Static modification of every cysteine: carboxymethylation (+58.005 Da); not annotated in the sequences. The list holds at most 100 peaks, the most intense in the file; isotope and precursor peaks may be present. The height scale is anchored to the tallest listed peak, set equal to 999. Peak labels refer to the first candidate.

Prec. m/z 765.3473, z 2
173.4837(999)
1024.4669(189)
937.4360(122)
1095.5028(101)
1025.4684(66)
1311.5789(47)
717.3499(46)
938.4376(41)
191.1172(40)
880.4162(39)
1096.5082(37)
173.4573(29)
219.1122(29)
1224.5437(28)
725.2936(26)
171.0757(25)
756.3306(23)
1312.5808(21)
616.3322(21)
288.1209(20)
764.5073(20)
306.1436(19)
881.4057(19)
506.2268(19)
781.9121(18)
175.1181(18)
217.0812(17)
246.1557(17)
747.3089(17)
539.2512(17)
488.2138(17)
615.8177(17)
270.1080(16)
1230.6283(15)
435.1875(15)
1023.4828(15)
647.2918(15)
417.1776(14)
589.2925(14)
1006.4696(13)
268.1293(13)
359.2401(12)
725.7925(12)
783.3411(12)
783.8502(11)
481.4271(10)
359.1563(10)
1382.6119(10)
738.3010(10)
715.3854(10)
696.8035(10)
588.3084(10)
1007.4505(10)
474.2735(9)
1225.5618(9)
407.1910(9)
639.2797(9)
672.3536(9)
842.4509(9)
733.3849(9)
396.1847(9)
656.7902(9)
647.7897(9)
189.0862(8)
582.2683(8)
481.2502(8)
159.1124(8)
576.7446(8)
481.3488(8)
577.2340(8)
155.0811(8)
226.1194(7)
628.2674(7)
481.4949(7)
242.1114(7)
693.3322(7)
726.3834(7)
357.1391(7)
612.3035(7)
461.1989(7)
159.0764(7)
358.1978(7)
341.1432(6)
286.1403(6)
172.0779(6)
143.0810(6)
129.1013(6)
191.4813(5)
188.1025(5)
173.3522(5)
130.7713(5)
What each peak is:
175.12 → y1
246.16 → y2
359.24 → y3
589.29 → y5
717.35 → y6
880.42 → y7
937.44 → y8
1024.47 → y9
1095.50 → y10
1224.54 → y11
1311.58 → y12
1382.61 → y13
219.11 → b2
306.14 → b3
435.19 → b4
506.23 → b5
539.25 → y10-H2O 2+
647.29 → y12-H2O 2+
417.18 → b4-H2O
488.21 → b5-H2O
191.12 → a2
407.19 → a4
270.11 → internal ASE-H2O
288.12 → internal ASE
359.16 → internal ASEA
647.79 → y12-H2O 2+ 13C
938.44 → y8 13C
1025.47 → y9 13C
1096.51 → y10 13C
1312.58 → y12 13C
Ranking:
1. FASEASGYQDN(+0.98)IAR, probability 0.95
Modified residues: deamidation on N11; Molecular formula: C65H96N18O25; Error: +0.4 ppm; Intensity explained: 39%; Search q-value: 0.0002; Precursor neutral mass: 1528.680 Da

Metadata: The biological source of the sample is Sus scrofa. Sample details: material: small intestinal submucosa; treatment: decellularized (commercial). The digestion used trypsin. Instrument = Orbitrap Fusion.